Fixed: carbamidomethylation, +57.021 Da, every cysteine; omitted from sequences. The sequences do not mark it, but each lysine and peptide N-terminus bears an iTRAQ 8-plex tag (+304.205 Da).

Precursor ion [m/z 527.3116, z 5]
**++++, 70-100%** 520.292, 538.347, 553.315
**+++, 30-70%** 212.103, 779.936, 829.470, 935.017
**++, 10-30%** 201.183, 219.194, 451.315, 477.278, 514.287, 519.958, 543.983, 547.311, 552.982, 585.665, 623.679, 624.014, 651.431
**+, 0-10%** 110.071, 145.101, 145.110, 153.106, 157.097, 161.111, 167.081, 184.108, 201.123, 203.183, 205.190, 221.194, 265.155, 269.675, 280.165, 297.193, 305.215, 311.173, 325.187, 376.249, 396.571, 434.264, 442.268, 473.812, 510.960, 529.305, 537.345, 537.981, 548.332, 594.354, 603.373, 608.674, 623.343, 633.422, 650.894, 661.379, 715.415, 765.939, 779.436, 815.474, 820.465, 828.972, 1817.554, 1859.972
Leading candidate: HSPEKLEEVPNILSK
Confidence in the match: almost certain
Molecular formula: C97[13C]21H198N29[15N]3O34
Calculated mass: 2631.5364 Da
Error: -5.6 ppm
Explained intensity: 77%
Precursor neutral mass: 2631.522 Da
Order not fixed by the main ion series: P3-K5
Ions assigned: 451.315 y1 +K | 538.347 y2 +S | 269.675 y2++ | 651.431 y3 +L | 442.268 b1 +H | 529.305 b2 +S | 265.155 b2++ | 594.354 b5++ +PEK | 396.571 b5+++ | 650.894 b6++ +L | 434.264 b6+++ | 715.415 b7++ +E | 477.278 b7+++ | 779.936 b8++ +E | 520.292 b8+++ | 829.470 b9++ +V | 553.315 b9+++ | 585.665 b10+++ +P | 935.017 b11++ +N | 623.679 b11+++ | 661.379 b12+++ +I | 633.422 y3-H2O | 820.465 b9-H2O++ | 184.108 internal PN-CO | 201.123 internal LS | 212.103 internal PN | 311.173 internal VPN | 325.187 internal PNI | 110.071 immonium H | 305.215 tag ion | 624.014 b11+++ isotope

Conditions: The sample was prepared from Phaeodactylum tricornutum. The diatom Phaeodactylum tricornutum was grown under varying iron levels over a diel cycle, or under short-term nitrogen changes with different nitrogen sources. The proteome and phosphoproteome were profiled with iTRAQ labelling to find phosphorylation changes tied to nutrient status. Conditions of this sample: material: cells; fraction: fraction 1. The mass spectrometer was LTQ Orbitrap Velos.